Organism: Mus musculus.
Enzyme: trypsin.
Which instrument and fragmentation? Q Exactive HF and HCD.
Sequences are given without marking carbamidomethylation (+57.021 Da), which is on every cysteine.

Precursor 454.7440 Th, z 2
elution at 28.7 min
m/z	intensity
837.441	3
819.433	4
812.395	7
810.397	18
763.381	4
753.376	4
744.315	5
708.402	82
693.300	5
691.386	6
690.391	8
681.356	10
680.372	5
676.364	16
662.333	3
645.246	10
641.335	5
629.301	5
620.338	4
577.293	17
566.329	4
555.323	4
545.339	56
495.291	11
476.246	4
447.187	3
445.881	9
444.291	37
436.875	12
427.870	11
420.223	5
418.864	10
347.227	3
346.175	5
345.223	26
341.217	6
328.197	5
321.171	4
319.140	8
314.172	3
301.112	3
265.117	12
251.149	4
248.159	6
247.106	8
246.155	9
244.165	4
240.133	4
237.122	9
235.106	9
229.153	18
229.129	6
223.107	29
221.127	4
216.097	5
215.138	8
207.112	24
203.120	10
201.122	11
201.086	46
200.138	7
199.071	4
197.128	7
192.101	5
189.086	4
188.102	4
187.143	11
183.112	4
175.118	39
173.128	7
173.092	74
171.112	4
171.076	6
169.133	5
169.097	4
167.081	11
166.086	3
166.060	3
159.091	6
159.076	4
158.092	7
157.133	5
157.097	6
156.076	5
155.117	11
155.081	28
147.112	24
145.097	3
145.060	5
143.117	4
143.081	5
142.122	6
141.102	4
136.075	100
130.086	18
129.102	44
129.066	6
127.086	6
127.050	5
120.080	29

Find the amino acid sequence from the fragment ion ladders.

Precursor m/z 454.7440, charge 2+, neutral mass 907.473 Da.

y series read C-terminus first; origin at water plus a proton (19.018):
y1 175.118: +156.100 = R
y2 246.155: +71.037 = A
y3 345.223: +99.068 = V
y4 444.291: +99.068 = V
y5 545.339: +101.048 = T
y6 708.402: +163.063 = Y
y7 837.441: +129.039 = E
Remainder from the last y ion to MH+: 71.04 = A

The matched peptide reads AEYTVVAR and has a calculated mass of 907.476 Da.

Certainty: 99%
Interpreted peaks:
Y immonium 136.075
int(VA-CO) 143.117
y1-NH3 158.092
int(VA) 171.112
a2 173.092
int(TV-CO) 173.128
y1 175.118
int(TV-H2O) 183.112
b2 201.086
int(TV) 201.122
y2-NH3 229.129
int(YT-CO) 237.122
y2 246.155
int(YT-H2O) 247.106
int(YT) 265.117
y3-NH3 328.197
y3 345.223
y4 444.291
b4-H2O 447.187
y5 545.339
y6-H2O 690.391
y6 708.402
y7-H2O 819.433
y7 837.441